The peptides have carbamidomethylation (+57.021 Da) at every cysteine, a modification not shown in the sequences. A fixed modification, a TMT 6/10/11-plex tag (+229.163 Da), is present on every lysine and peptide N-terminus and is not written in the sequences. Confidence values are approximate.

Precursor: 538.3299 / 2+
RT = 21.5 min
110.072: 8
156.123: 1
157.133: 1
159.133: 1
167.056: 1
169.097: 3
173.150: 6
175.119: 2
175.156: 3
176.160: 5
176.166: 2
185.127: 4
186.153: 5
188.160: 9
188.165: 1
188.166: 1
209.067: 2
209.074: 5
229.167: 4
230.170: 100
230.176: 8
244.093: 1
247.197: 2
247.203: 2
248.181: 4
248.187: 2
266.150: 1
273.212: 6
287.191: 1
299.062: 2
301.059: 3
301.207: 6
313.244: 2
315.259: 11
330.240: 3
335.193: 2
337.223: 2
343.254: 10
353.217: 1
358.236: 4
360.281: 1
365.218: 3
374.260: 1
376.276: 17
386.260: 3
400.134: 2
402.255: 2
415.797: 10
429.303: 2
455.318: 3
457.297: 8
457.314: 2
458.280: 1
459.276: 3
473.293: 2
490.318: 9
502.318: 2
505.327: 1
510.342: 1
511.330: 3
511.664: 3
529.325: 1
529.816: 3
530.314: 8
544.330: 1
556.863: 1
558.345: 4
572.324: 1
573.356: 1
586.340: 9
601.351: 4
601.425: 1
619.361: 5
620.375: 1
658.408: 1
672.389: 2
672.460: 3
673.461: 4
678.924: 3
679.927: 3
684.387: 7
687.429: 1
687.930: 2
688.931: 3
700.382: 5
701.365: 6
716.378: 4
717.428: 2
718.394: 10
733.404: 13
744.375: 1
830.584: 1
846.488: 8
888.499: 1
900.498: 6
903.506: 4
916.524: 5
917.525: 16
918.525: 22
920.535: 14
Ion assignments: 376.276 y1 +K, 490.318 y3 +GG, 619.361 y4 +E, 733.404 y6 +GG, 343.254 b1 +L, 457.297 b3 +GG, 586.340 b4 +E, 700.382 b6 +GG, 473.293 y3-NH3, 601.351 y4-H2O, 716.378 y6-NH3, 315.259 a1, 429.303 a3, 558.345 a4, 672.389 a6, 529.325 prec-H2O²⁺, 529.816 prec-NH3²⁺, 244.093 GGE internal, 230.170 whole tag
ID: LGGEGGK (weak)
Observed mass: 1074.645 Da

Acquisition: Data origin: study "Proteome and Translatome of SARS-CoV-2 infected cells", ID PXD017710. The material is from Homo sapiens. Sample conditions: run type: fraction series; material: cells; fraction: 4. The proteins were cleaved with trypsin. Spectra were recorded on Q Exactive HF using HCD fragmentation.